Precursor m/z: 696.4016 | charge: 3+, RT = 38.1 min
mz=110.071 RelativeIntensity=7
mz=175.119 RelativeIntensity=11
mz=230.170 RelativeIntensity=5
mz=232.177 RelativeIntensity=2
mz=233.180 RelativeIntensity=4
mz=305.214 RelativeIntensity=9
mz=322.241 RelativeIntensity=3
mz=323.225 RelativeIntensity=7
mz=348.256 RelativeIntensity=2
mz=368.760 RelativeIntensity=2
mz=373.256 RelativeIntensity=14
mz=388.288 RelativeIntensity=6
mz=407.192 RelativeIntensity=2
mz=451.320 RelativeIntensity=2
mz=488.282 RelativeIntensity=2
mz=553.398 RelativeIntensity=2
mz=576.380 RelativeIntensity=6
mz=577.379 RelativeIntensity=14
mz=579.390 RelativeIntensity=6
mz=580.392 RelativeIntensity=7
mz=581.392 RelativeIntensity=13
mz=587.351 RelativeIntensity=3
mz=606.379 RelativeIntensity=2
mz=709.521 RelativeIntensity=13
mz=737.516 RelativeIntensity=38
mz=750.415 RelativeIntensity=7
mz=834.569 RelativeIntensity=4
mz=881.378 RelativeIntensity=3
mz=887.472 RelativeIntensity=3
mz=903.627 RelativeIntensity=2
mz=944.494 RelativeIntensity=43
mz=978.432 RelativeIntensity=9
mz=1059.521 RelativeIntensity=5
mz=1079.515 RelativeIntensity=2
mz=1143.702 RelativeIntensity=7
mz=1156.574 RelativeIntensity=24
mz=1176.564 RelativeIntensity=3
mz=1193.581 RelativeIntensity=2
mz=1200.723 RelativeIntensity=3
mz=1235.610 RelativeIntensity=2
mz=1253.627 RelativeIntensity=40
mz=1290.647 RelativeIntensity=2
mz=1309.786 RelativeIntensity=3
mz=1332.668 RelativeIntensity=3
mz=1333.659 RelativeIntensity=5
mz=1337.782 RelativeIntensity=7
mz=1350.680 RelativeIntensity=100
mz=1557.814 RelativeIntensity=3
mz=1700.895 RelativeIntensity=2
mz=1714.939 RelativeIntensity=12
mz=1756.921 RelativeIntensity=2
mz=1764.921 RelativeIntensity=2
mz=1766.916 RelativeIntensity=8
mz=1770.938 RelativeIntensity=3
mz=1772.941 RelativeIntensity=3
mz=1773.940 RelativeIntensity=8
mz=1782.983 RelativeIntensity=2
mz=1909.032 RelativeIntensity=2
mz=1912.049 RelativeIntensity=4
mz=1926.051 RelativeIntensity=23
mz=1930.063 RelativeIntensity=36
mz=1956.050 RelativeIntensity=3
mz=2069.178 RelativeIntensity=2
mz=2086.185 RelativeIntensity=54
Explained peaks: 175.12 -> y1; 373.26 -> y3; 488.28 -> y4; 587.35 -> y5; 750.42 -> y6; 887.47 -> y7; 944.49 -> y8; 1059.52 -> y9; 1156.57 -> y10; 1253.63 -> y11; 1350.68 -> y12; 737.52 -> b1; 834.57 -> b2; 1143.70 -> b5; 1200.72 -> b6; 1337.78 -> b7; 1714.94 -> b10; 1235.61 -> y11-H2O; 1332.67 -> y12-H2O; 1333.66 -> y12-NH3; 709.52 -> a1; 903.63 -> a3; 1309.79 -> a7; 407.19 -> internal PPPD; 110.07 -> immonium H; 305.21 -> whole tag
Plausible peptides:
#1 [TMTpro]-K[TMTpro]PPPDGHYVDVVR: confident
Monoisotopic mass: 2086.1821 Da
Error: +0.4 ppm
Share of listed intensity explained: 59%
Bonds covered: 11 of 12
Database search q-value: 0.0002

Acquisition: The origin of the sample is Rattus norvegicus. The enzyme used for digestion was trypsin. Acquisition was done on Q Exactive HF.